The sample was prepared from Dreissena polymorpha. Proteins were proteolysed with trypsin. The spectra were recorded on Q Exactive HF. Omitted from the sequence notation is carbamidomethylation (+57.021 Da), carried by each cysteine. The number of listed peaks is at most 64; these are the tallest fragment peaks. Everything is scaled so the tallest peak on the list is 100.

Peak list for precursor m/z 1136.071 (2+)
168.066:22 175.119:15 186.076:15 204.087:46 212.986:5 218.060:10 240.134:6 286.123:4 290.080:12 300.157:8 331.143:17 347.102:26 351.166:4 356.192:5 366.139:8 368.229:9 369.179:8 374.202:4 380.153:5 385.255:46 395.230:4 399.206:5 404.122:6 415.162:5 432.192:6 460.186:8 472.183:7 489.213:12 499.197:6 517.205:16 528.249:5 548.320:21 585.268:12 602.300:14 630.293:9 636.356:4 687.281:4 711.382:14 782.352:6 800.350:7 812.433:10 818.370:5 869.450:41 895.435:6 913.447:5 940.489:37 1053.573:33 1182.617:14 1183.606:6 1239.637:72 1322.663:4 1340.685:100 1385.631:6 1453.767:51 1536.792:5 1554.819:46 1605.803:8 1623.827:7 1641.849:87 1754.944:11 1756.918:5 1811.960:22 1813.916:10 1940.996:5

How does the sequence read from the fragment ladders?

Given a precursor m/z of 1136.071 and a charge of 2+, the neutral mass equals 2270.127 Da.

y-ion ladder, read starting at the C-terminus, from H2O plus a proton (19.018):
y1 175.119: +156.101 = R
y3 385.255: +210.136 = a gap that may be L/I + P (this step gives no order)
y4 548.320: +163.065 = Y
y5 711.382: +163.062 = Y
y6 812.433: +101.051 = T
y7 869.450: +57.017 = G
y8 940.489: +71.039 = A
y9 1053.573: +113.084 = L/I
y10 1182.617: +129.044 = E
y11 1239.637: +57.020 = G
y12 1340.685: +101.048 = T
y13 1453.767: +113.082 = L/I
y14 1554.819: +101.052 = T
y15 1641.849: +87.030 = S
y16 1754.944: +113.095 = L/I
y17 1811.960: +57.016 = G
y18 1940.996: +129.036 = E
Going from the last y ion to the whole peptide (MH+): 330.14 = a gap that this step does not resolve

b ladder, starting at 1.007 for a proton, read from the N-terminus:
b? 331.143: +330.136 = a gap that this step does not resolve
b? 460.186: +129.043 = E
b? 517.205: +57.019 = G
b? 630.293: +113.088 = L/I
b? 818.370: +188.077 = a gap that may be G + M, or S + T (this step gives no order)

Partial sequence: <gap 330.136>EGLSTLTGELAGTYY<gap 210.136>R. Read L as L or I.

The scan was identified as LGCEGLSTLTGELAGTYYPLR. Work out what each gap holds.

The gap of 330.136 is LGC[Carbamidomethyl], calculated 330.136.
The gap of 210.136 is PL, calculated 210.137.
Calculated mass 2270.125 Da; observed 2270.127 Da.

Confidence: 99%
Matched peaks:
  175.119 y1
  218.060 int GC
  290.080 int CE
  300.157 int EGL
  331.143 b3
  347.102 int GCE
  368.229 y3-NH3
  385.255 y3
  404.122 int GCEG
  432.192 a4
  460.186 b4
  489.213 a5
  499.197 b5-H2O
  517.205 b5
  548.320 y4
  602.300 a6
  630.293 b6
  711.382 y5
  812.433 y6
  818.370 b8
  869.450 y7
  913.447 b9-H2O
  940.489 y8
  1053.573 y9
  1182.617 y10
  1239.637 y11
  1322.663 y12-H2O
  1340.685 y12
  1453.767 y13
  1554.819 y14
  1623.827 y15-H2O
  1641.849 y15
  1754.944 y16
  1811.960 y17
  1940.996 y18